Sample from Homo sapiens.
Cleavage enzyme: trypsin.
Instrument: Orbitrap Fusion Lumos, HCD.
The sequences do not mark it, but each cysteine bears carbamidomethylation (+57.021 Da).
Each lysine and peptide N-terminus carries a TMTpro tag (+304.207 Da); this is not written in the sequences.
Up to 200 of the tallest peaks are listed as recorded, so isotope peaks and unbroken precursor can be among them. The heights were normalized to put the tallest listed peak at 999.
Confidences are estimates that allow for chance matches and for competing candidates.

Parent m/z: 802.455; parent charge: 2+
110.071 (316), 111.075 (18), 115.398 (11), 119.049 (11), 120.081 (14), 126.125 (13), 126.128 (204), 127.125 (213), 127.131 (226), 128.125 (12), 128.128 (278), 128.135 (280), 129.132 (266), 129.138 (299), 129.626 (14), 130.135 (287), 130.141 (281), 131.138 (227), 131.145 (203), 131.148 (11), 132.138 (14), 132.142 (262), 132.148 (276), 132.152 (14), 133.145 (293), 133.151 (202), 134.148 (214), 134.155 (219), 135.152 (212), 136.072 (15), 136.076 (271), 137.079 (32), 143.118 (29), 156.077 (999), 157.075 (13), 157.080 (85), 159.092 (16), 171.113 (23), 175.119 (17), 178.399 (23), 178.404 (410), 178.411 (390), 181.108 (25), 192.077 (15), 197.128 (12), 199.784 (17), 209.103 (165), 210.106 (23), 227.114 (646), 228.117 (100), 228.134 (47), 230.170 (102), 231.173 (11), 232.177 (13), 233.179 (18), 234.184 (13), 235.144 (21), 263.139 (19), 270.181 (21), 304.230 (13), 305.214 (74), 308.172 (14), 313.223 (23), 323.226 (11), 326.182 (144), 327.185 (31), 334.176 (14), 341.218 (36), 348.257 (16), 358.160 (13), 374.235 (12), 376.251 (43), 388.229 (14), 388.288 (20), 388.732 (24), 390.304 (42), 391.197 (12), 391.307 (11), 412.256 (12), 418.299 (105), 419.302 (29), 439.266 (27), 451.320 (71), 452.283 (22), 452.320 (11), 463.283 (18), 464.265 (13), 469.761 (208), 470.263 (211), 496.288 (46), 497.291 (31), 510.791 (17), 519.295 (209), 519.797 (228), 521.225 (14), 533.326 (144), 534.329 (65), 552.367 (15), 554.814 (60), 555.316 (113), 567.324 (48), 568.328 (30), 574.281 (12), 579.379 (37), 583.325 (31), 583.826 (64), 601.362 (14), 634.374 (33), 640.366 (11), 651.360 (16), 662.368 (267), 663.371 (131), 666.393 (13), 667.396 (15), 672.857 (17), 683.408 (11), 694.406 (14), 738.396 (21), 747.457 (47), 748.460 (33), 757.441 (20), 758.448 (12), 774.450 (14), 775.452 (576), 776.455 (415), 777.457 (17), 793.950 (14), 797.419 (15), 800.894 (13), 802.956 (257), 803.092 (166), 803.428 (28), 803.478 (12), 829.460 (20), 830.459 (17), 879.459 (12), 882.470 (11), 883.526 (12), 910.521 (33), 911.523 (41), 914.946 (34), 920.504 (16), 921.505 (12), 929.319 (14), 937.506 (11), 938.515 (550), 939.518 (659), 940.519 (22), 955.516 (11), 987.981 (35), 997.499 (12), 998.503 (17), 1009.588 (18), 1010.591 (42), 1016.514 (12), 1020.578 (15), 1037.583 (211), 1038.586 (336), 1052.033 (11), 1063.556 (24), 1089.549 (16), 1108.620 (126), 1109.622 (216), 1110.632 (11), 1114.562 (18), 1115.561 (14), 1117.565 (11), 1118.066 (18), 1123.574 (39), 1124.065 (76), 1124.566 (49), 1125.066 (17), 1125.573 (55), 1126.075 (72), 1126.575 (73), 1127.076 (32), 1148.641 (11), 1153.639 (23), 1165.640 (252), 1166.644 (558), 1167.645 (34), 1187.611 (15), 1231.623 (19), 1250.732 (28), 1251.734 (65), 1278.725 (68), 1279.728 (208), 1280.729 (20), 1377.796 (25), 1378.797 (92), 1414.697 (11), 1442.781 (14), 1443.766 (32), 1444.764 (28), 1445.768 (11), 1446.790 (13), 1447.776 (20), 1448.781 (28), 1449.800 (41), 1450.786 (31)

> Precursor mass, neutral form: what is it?
1602.895 Da, where the mass equals 2 times (m/z − 1.00728).

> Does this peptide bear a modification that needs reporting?
Modifications to report: none.

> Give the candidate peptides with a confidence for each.
LDEIYVAGLVAH - 0.99

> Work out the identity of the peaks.
110.07 -> immonium H; 111.08 -> immonium H 13C; 126.13 -> reporter; 126.13 -> reporter; 127.13 -> reporter; 127.13 -> reporter; 128.13 -> reporter; 128.13 -> reporter; 128.14 -> reporter; 129.13 -> reporter; 129.14 -> reporter; 130.14 -> reporter; 130.14 -> reporter; 131.14 -> reporter; 131.15 -> reporter; 131.15 -> reporter; 132.14 -> reporter; 132.14 -> reporter; 132.15 -> reporter; 132.15 -> reporter; 133.15 -> reporter; 133.15 -> reporter; 134.15 -> reporter; 134.16 -> reporter; 135.15 -> reporter; 136.08 -> immonium Y; 137.08 -> immonium Y 13C; 143.12 -> VA-CO internal; 156.08 -> y1+; 157.08 -> y1+ 13C; 171.11 -> VA internal; 209.10 -> y2-H2O+; 210.11 -> y2-H2O+ 13C; 227.11 -> y2+; 228.12 -> y2+ 13C; 228.13 -> VAG internal; 235.14 -> YV-CO internal; 263.14 -> YV internal; 270.18 -> GLV internal; 305.21 -> cleaved tag; 308.17 -> y3-H2O+; 326.18 -> y3+; 327.19 -> y3+ 13C; 334.18 -> YVA internal; 341.22 -> VAGL internal; 358.16 -> DEI internal; 390.30 -> a1+; 391.20 -> YVAG internal; 391.31 -> a1+ 13C; 418.30 -> b1+; 419.30 -> b1+ 13C; 439.27 -> y4+; 496.29 -> y5+; 497.29 -> y5+ 13C; 521.23 -> DEIY internal; 533.33 -> b2+; 534.33 -> b2+ 13C; 567.32 -> y6+; 568.33 -> y6+ 13C; 634.37 -> a3+; 662.37 -> b3+; 663.37 -> b3+ 13C; 666.39 -> y7+; 747.46 -> a4+; 748.46 -> a4+ 13C; 757.44 -> b4-H2O+; 758.45 -> b4-H2O+ 13C; 775.45 -> b4+; 776.46 -> b4+ 13C; 777.46 -> b4+ 13C2; 829.46 -> y8+; 830.46 -> y8+ 13C; 910.52 -> a5+; 920.50 -> b5-H2O+; 921.51 -> b5-H2O+ 13C; 938.52 -> b5+; 1009.59 -> a6+; 1037.58 -> b6+; 1108.62 -> b7+; 1165.64 -> b8+; 1250.73 -> a9+; 1278.73 -> b9+; 1377.80 -> b10+